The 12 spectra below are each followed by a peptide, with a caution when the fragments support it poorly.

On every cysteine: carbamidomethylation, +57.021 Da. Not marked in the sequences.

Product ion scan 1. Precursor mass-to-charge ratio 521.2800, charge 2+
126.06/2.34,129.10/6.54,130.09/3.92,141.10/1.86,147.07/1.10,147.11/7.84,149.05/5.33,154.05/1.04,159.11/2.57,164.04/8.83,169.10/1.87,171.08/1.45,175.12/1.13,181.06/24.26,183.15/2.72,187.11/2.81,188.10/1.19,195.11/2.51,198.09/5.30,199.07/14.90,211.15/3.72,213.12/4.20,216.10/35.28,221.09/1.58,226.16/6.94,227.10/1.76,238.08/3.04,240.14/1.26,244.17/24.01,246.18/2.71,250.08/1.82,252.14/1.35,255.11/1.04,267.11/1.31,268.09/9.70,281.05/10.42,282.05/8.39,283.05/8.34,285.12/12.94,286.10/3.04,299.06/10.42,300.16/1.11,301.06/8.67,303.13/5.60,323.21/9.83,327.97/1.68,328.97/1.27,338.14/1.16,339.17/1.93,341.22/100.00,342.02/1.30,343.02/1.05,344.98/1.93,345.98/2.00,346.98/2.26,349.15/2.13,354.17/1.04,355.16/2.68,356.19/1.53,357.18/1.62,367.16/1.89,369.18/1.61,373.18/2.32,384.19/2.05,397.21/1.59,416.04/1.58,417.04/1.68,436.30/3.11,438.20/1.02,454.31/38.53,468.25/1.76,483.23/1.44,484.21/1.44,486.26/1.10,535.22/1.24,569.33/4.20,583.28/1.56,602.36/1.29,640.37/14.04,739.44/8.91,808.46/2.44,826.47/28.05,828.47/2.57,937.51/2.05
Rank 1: SQSVADLPPK
Posterior probability: 0.90
Assignments: 129.10 y1-H2O | 130.09 y1-NH3 | 147.11 y1 | 159.11 internal SV-CO | 169.10 internal SV-H2O | 183.15 internal LP-CO | 187.11 internal SV | 188.10 a2 | 195.11 internal PP | 198.09 b2-H2O | 199.07 b2-NH3 | 211.15 internal LP | 216.10 b2 | 226.16 y2-H2O | 244.17 y2 | 285.12 b3-H2O | 300.16 internal ADL | 303.13 b3 | 323.21 y3-H2O | 341.22 y3 | 373.18 internal SVAD | 384.19 b4-H2O | 397.21 internal ADLP | 436.30 y4-H2O | 454.31 y4 | 569.33 y5 | 640.37 y6 | 739.44 y7 | 808.46 y8-H2O | 826.47 y8 | 937.51 y9-NH3

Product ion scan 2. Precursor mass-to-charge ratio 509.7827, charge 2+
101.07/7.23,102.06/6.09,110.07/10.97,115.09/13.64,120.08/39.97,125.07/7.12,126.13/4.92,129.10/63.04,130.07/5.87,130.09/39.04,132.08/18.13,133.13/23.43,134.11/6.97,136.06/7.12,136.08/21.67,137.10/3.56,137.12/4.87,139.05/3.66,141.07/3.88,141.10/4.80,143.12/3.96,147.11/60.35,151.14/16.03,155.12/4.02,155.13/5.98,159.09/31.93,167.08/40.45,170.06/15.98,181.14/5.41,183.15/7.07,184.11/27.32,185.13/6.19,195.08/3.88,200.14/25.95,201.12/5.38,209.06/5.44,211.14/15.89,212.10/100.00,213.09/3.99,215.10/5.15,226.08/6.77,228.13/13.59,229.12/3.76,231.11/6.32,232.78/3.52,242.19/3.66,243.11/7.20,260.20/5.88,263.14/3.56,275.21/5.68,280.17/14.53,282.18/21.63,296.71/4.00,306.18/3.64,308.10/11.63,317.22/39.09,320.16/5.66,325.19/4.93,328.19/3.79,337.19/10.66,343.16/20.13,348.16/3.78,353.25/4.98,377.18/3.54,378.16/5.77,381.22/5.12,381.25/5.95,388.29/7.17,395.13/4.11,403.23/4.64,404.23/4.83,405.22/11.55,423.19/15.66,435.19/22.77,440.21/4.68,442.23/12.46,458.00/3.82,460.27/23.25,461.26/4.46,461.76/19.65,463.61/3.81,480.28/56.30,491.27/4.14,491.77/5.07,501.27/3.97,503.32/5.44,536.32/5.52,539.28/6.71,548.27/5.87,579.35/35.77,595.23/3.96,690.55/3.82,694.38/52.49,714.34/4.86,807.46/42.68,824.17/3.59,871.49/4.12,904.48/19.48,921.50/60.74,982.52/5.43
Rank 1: PNIDVYGIK
Posterior probability: 0.99
Assignments: 129.10 y1-H2O | 130.09 y1-NH3 | 136.08 immonium Y | 147.11 y1 | 184.11 a2 | 195.08 b2-NH3 | 200.14 internal NI-CO | 201.12 internal ID-CO | 212.10 b2 | 215.10 internal DV | 228.13 internal NI | 229.12 internal ID | 242.19 y2-H2O | 260.20 y2 | 263.14 internal VY | 317.22 y3 | 320.16 internal VYG | 325.19 b3 | 328.19 internal IDV | 343.16 internal NID | 378.16 internal DVY | 404.23 y7++ | 423.19 b4-NH3 | 435.19 internal DVYG | 440.21 b4 | 442.23 internal NIDV | 480.28 y4 | 501.27 prec-NH3++ | 539.28 b5 | 579.35 y5 | 694.38 y6 | 807.46 y7 | 904.48 y8-NH3 | 921.50 y8

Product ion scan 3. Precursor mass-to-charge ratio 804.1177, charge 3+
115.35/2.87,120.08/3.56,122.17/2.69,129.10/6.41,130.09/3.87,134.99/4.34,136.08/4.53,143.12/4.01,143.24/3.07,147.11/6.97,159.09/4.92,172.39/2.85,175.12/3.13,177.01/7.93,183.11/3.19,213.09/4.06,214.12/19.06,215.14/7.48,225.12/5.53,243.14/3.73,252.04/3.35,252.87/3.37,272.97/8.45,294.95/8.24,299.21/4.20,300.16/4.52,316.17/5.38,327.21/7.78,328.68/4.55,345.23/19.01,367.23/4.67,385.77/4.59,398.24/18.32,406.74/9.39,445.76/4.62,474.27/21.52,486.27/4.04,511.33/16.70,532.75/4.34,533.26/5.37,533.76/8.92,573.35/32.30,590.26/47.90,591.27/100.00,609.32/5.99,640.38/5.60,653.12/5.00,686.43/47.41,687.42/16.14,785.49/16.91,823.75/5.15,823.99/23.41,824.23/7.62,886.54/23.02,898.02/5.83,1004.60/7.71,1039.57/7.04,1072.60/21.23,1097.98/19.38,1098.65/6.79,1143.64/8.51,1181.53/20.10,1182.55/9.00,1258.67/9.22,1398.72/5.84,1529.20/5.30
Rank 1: GGVIALESVNVIDAGETVLVEGLR
Posterior probability: 0.99
Assignments: 175.12 y1 | 214.12 b3 | 299.21 a4 | 300.16 internal IDA | 327.21 b4 | 345.23 y3 | 398.24 b5 | 474.27 y4 | 511.33 b6 | 573.35 y5 | 640.38 b7 | 686.43 y6 | 785.49 y7 | 886.54 y8 | 1039.57 b11 | 1072.60 y10 | 1143.64 y11 | 1258.67 y12

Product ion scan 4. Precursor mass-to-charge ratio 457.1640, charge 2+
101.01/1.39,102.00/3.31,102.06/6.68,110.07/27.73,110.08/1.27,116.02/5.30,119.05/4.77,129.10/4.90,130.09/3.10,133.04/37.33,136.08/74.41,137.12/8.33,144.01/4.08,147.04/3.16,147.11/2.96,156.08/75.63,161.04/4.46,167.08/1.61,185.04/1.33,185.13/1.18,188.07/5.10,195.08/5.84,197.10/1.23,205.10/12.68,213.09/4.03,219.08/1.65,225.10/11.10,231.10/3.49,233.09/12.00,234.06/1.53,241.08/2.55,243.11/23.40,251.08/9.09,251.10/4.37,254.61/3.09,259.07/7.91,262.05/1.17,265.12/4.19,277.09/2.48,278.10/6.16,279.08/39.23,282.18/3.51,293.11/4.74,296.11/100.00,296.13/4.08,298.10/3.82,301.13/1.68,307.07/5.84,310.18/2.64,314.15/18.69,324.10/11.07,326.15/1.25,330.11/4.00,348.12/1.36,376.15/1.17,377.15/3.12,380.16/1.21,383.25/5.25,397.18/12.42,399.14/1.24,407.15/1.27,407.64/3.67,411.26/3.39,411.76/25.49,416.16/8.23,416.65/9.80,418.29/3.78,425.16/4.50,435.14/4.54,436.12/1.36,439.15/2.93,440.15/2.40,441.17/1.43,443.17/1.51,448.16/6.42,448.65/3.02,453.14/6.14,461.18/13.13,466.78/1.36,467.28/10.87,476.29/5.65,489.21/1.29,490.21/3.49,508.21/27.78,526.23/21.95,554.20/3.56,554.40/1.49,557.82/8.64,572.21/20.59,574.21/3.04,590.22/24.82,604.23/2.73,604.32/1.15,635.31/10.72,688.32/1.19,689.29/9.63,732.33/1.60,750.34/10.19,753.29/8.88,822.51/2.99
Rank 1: CYEM(+15.99)ASH
Posterior probability: 0.99
Assignments: 102.06 immonium E | 110.07 immonium H | 133.04 a1 | 136.08 immonium Y | 156.08 y1 | 219.08 internal M(+15.99)A | 225.10 y2-H2O | 231.10 y4++ | 243.11 y2 | 259.07 internal EM(+15.99)-H2O | 265.12 internal YE-CO | 277.09 internal EM(+15.99) | 293.11 internal YE | 296.11 a2 | 296.13 y3-H2O | 314.15 y3 | 324.10 b2 | 330.11 internal EM(+15.99)A-H2O | 348.12 internal EM(+15.99)A | 377.15 y6++ | 397.18 y4-CH4SO | 425.16 prec-CH4SO++ | 440.15 internal YEM(+15.99) | 443.17 y4-H2O | 448.16 prec-H2O++ | 448.65 prec-NH3++ | 453.14 b3 | 461.18 y4 | 526.23 y5-CH4SO | 572.21 y5-H2O | 590.22 y5 | 689.29 y6-CH4SO | 753.29 y6

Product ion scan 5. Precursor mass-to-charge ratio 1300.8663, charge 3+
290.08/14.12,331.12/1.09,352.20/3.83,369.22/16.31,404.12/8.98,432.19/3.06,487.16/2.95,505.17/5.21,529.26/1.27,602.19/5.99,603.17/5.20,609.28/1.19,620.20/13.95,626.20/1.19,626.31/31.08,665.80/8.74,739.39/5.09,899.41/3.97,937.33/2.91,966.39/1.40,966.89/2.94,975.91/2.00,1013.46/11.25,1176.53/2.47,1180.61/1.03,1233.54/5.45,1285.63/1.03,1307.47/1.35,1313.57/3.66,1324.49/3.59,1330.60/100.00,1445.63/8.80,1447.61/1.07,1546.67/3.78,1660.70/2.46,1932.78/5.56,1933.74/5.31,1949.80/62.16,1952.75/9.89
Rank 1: CKEVPDACFNHNGEHRCENTDPGYNCLPCPPR
Posterior probability: 0.90
Assignments: 290.08 internal CE | 331.12 internal NTD | 352.20 y3-NH3 | 369.22 y3 | 404.12 internal CEN | 432.19 internal PGYN | 505.17 internal CENT | 529.26 y4 | 609.28 y5-NH3 | 626.31 y5 | 665.80 y11++ | 739.39 y6 | 899.41 y7 | 966.39 y16-H2O++ | 966.89 y16-NH3++ | 1013.46 y8 | 1176.53 y9 | 1233.54 y10 | 1313.57 y11-NH3 | 1330.60 y11 | 1445.63 y12 | 1546.67 y13 | 1660.70 y14 | 1932.78 y16-NH3 | 1949.80 y16

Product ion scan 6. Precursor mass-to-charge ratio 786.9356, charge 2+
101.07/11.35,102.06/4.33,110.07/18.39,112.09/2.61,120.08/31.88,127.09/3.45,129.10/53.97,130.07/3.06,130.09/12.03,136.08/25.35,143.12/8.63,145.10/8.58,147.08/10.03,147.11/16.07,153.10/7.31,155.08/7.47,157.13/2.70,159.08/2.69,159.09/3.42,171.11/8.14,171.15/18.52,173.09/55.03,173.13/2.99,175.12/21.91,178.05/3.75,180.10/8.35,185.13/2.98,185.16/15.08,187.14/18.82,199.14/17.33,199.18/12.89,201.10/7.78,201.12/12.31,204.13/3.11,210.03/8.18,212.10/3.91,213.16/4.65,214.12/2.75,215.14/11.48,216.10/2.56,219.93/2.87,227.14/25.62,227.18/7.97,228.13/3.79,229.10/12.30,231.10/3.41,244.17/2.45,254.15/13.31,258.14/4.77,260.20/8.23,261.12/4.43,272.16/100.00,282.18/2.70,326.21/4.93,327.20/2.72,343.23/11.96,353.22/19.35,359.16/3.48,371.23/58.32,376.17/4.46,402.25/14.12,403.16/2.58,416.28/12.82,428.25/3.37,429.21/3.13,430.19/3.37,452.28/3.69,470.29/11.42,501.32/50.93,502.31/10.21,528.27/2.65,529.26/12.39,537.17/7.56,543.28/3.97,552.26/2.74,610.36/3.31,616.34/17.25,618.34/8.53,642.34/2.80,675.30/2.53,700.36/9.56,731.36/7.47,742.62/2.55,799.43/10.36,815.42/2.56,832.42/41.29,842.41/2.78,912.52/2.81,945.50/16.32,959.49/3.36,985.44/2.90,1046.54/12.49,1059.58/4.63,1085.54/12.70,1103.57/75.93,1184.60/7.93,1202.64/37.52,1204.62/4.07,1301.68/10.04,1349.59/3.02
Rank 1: TAVVVGTITDDVRVQ
Posterior probability: 0.99
Assignments: 101.07 immonium Q | 112.09 immonium R-NH3 | 143.12 internal AV-CO | 145.10 a2 | 147.08 y1 | 155.08 b2-H2O | 159.08 internal GT | 171.11 internal AV | 171.15 internal VV-CO | 173.09 b2 | 187.14 internal TI-CO | 199.14 internal VV | 215.14 internal TI | 228.13 y2-H2O | 244.17 a3 | 254.15 b3-H2O | 258.14 internal VGT | 272.16 b3 | 343.23 a4 | 353.22 b4-H2O | 371.23 b4 | 402.25 y3 | 452.28 b5-H2O | 470.29 b5 | 501.32 y4 | 543.28 y10-H2O++ | 610.36 b7-H2O | 616.34 y5 | 731.36 y6 | 832.42 y7 | 945.50 y8 | 1046.54 y9 | 1103.57 y10 | 1202.64 y11

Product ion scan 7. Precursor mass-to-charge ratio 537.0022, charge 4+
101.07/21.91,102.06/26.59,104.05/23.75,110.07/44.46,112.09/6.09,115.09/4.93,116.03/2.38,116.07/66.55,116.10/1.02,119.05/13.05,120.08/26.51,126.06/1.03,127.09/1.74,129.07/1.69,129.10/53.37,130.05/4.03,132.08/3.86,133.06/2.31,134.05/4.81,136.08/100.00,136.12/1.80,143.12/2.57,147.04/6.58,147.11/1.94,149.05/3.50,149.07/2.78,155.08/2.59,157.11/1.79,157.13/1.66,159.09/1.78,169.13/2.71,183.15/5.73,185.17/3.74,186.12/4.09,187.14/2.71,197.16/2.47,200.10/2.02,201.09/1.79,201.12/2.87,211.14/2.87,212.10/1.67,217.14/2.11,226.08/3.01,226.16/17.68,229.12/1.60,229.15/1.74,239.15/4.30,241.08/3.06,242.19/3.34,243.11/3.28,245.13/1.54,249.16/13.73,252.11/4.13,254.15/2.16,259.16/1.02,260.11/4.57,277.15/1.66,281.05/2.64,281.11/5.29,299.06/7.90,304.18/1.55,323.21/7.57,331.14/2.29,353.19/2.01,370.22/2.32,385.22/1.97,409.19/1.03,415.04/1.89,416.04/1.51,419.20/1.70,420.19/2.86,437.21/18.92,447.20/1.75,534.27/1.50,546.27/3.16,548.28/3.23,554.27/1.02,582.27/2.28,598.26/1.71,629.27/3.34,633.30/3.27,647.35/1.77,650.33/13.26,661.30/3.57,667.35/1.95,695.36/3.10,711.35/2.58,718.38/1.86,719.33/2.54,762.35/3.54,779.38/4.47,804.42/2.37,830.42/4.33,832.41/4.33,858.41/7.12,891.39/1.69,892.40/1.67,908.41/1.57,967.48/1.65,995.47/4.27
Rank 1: YLDRYFHNQEENVRFD
Posterior probability: 0.99
Assignments: 101.07 immonium Q | 102.06 immonium E | 110.07 immonium H | 112.09 immonium R-NH3 | 116.03 y1-H2O | 120.08 immonium F | 134.05 y1 | 136.08 immonium Y | 249.16 a2 | 277.15 b2 | 281.11 y2 | 370.22 internal NVR | 385.22 internal LDR | 419.20 y3-H2O | 420.19 y3-NH3 | 437.21 y3 | 548.28 b4 | 582.27 internal DRYF | 633.30 y5-NH3 | 650.33 y5 | 711.35 b5 | 762.35 y6-NH3 | 779.38 y6 | 830.42 a6 | 858.41 b6 | 891.39 y7-NH3 | 908.41 y7 | 967.48 a7 | 995.47 b7

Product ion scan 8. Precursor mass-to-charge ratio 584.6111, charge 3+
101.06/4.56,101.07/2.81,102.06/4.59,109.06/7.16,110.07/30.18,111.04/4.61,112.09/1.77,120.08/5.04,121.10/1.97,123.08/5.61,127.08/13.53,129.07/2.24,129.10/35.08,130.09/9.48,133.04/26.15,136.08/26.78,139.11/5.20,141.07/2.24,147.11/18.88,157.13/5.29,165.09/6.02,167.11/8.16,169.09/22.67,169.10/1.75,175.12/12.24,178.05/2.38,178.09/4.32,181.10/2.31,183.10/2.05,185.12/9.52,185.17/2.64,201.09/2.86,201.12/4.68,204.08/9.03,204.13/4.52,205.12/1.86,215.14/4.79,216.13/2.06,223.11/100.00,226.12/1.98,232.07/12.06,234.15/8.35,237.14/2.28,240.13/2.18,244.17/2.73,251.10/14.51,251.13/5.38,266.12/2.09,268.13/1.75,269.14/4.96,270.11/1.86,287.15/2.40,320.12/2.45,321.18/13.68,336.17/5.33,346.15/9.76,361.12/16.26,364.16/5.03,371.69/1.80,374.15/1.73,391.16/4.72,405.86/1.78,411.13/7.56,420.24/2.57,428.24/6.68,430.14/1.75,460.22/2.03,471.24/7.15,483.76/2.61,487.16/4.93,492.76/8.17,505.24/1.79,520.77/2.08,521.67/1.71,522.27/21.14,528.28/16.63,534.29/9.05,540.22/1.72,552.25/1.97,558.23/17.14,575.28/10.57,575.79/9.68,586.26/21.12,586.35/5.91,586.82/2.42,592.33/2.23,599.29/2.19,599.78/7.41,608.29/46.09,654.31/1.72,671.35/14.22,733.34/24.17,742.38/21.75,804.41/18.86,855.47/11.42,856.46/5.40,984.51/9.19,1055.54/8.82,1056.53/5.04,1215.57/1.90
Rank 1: (+43.01)-NKSYCAEIAHNVSSK isolated at M+1
Posterior probability: 0.60
Alternative assignments: (+43.01)-N(+0.98)KSYCAEIAHNVSSK [0.30]
The 1 Da shift has two readings: isotope or deamidation.
Assignments, taking the likeliest candidate: 102.06 immonium E | 109.06 y2-NH3++ | 110.07 immonium H | 129.10 y1-H2O | 130.09 y1-NH3 | 133.04 immonium C(cam) | 136.08 immonium Y | 147.11 y1 | 178.09 b3-H2O++ | 216.13 y2-H2O | 234.15 y2 | 321.18 y3 | 361.12 internal CAE | 371.69 y7++ | 411.13 internal SYC | 420.24 y4 | 428.24 y8++ | 460.22 y12+++ | 483.76 y9-H2O++ | 492.76 y9++ | 528.28 y10++ | 534.29 y5 | 599.29 y11-H2O++ | 599.78 y11-NH3++ | 608.29 y11++ | 654.31 y6-NH3 | 671.35 y6 | 733.34 y13++ | 742.38 y7 | 855.47 y8 | 984.51 y9 | 1055.54 y10 | 1215.57 y11

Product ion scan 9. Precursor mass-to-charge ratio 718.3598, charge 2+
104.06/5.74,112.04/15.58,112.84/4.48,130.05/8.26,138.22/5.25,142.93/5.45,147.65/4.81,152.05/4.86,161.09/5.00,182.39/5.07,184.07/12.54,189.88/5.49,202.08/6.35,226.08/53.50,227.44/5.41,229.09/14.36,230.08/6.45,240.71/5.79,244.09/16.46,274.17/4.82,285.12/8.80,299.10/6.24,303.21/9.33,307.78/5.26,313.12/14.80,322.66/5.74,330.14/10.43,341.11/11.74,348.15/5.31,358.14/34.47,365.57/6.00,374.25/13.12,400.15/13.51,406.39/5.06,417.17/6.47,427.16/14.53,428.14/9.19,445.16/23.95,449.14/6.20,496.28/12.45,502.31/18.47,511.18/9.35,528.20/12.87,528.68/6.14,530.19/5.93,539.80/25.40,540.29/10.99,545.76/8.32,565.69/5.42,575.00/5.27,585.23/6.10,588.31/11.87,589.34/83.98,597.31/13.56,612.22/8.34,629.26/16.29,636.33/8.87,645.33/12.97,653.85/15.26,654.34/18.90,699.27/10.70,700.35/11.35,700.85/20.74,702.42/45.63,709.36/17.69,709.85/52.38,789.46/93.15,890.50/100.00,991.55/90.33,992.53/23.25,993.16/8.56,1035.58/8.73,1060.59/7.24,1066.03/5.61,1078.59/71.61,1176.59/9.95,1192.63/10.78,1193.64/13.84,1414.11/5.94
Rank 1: (+42.01)-SNNSTTSISQARK
Posterior probability: 0.99
Assignments: 130.05 b1 | 184.07 internal NS-H2O | 202.08 internal NS | 226.08 b2-H2O | 229.09 internal NN | 244.09 b2 | 303.21 y2 | 330.14 a3 | 341.11 b3-NH3 | 358.14 b3 | 374.25 y3 | 417.17 a4 | 427.16 b4-H2O | 428.14 b4-NH3 | 445.16 b4 | 496.28 y9++ | 502.31 y4 | 528.20 b5-H2O | 539.80 y10++ | 588.31 y11-NH3++ | 589.34 y5 | 629.26 b6-H2O | 645.33 y12-NH3++ | 653.85 y12++ | 654.34 y12++ 13C | 702.42 y6 | 709.36 prec-H2O++ | 709.85 prec-NH3++ | 789.46 y7 | 890.50 y8 | 991.55 y9 | 1078.59 y10 | 1192.63 y11 | 1193.64 y11 13C

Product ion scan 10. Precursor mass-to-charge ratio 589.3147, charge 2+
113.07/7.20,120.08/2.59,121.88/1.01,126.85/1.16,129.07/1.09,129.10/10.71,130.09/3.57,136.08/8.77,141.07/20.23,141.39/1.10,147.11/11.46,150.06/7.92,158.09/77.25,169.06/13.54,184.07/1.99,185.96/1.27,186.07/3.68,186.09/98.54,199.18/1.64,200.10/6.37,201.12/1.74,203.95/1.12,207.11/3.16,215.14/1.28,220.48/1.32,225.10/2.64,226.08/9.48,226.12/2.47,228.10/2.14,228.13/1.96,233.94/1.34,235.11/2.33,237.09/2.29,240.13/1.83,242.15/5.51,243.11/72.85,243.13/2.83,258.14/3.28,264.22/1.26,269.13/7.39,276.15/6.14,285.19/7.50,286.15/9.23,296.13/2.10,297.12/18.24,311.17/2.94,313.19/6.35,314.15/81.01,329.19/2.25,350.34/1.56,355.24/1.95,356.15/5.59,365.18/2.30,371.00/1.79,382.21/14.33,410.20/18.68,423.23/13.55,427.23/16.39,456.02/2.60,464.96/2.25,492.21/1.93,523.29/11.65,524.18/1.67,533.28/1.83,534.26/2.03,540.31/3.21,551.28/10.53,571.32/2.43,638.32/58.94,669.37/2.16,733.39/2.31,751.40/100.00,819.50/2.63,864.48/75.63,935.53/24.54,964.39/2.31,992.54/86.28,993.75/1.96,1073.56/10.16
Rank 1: NAGAILSQFEK
Posterior probability: 0.99
Assignments: 120.08 immonium F | 129.07 internal AG | 129.10 y1-H2O | 130.09 y1-NH3 | 147.11 y1 | 158.09 a2 | 169.06 b2-NH3 | 186.09 b2 | 200.10 internal AGA | 201.12 internal LS | 225.10 b3-H2O | 226.08 b3-NH3 | 242.15 internal GAI | 243.11 b3 | 258.14 y2-H2O | 276.15 y2 | 286.15 a4 | 296.13 b4-H2O | 297.12 b4-NH3 | 313.19 internal AGAI | 314.15 b4 | 355.24 internal GAIL | 410.20 b5-NH3 | 423.23 y3 | 427.23 b5 | 492.21 internal SQFE | 523.29 b6-NH3 | 533.28 y4-H2O | 534.26 y4-NH3 | 540.31 b6 | 551.28 y4 | 638.32 y5 | 733.39 y6-H2O | 751.40 y6 | 864.48 y7 | 935.53 y8 | 992.54 y9

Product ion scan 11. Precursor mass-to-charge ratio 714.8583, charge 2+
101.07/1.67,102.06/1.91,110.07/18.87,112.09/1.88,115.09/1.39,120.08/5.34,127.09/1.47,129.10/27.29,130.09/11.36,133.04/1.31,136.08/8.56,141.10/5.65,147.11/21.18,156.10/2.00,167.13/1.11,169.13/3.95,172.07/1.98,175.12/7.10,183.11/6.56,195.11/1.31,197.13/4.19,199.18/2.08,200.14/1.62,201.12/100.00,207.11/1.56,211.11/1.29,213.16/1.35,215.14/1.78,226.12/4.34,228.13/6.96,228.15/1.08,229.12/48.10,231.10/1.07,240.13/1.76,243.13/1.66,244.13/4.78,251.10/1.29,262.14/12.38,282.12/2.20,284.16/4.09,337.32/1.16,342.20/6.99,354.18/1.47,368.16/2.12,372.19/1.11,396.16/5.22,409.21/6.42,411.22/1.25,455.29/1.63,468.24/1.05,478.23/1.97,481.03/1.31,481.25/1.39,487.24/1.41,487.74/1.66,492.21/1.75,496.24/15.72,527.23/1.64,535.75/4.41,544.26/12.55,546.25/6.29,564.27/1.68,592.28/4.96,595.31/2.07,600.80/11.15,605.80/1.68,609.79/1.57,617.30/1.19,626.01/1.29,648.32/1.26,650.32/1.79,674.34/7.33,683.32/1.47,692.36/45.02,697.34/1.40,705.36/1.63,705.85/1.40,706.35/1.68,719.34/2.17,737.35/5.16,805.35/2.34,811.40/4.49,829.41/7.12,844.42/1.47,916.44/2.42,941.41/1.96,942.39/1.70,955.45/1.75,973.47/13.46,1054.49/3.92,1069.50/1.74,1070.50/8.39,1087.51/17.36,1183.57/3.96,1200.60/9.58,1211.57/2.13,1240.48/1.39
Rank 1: DILNGSHPVSFDK
Posterior probability: 0.99
Assignments: 110.07 immonium H | 120.08 immonium F | 129.10 y1-H2O | 130.09 y1-NH3 | 147.11 y1 | 169.13 internal PV-CO | 172.07 internal NG | 197.13 internal PV | 200.14 internal LN-CO | 201.12 a2 | 211.11 b2-H2O | 228.13 internal LN | 229.12 b2 | 244.13 y2-H2O | 262.14 y2 | 282.12 internal GSH | 284.16 internal PVS | 342.20 b3 | 372.19 internal LNGS | 396.16 internal NGSH | 409.21 y3 | 478.23 y4-H2O | 487.24 y9++ | 487.74 y9++ 13C | 496.24 y4 | 535.75 y10-NH3++ | 544.26 y10++ | 546.25 internal PVSFD | 592.28 y11-NH3++ | 595.31 y5 | 600.80 y11++ | 674.34 y6-H2O | 692.36 y6 | 705.85 prec-H2O++ | 706.35 prec-NH3++ | 719.34 b7-H2O | 737.35 b7 | 811.40 y7-H2O | 829.41 y7 | 973.47 y9 | 1069.50 y10-H2O | 1070.50 y10-NH3 | 1087.51 y10 | 1183.57 y11-NH3 | 1200.60 y11

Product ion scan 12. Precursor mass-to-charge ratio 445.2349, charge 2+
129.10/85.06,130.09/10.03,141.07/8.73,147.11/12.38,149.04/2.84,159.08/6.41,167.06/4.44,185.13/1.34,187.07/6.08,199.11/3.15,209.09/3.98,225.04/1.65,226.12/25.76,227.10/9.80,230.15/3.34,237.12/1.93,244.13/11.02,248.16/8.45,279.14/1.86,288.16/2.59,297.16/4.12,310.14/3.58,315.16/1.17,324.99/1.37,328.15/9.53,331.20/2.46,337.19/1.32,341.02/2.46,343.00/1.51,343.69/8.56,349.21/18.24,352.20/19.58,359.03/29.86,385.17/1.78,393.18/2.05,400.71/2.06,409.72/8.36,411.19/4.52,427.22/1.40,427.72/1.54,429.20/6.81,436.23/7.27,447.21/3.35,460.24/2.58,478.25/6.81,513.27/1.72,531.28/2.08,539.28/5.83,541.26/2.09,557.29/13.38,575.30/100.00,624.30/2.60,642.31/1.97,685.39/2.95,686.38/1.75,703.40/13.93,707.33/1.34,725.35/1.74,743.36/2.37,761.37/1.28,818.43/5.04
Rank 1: ADKPETTK
Posterior probability: 0.99
Assignments: 129.10 y1-H2O | 130.09 y1-NH3 | 147.11 y1 | 159.08 a2 | 187.07 b2 | 199.11 internal PE-CO | 209.09 internal PE-H2O | 227.10 internal PE | 230.15 y2-H2O | 244.13 internal DK | 248.16 y2 | 288.16 y5++ | 297.16 b3-H2O | 310.14 internal PET-H2O | 315.16 b3 | 328.15 internal PET | 331.20 y3-H2O | 343.69 y6-NH3++ | 349.21 y3 | 352.20 y6++ | 400.71 y7-H2O++ | 409.72 y7++ | 429.20 internal PETT | 436.23 prec-H2O++ | 460.24 y4-H2O | 478.25 y4 | 513.27 a5 | 541.26 b5 | 557.29 y5-H2O | 575.30 y5 | 624.30 b6-H2O | 642.31 b6 | 685.39 y6-H2O | 703.40 y6 | 725.35 b7-H2O | 743.36 b7 | 818.43 y7

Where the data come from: The sample was sourced from Homo sapiens. Peptides were fragmented with HCD.